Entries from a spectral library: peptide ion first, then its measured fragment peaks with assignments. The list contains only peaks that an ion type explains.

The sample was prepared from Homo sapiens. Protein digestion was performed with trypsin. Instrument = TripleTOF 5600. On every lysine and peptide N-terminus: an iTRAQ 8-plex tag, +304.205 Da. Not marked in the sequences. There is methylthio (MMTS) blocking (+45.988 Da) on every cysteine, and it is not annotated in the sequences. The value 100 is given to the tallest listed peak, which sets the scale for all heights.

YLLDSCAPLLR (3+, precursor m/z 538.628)
175.121[27] y1+
468.268[100] b1+
498.337[60] y4+
569.368[27] y5+
581.361[60] b2+
718.372[35] y6+
805.392[18] y7+
809.462[27] b4+
920.407[28] y8+
1033.504[11] y9+
1308.657[5] b9-H2O+
Confidence in the match: confident, 99%

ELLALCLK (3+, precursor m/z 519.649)
434.252[66] b1+
451.319[100] y1+
547.336[83] b2+
632.440[13] a3+
660.423[55] b3+
713.405[9] y3+
731.464[84] b4+
826.496[8] y4+
Confidence in the match: confident, 99%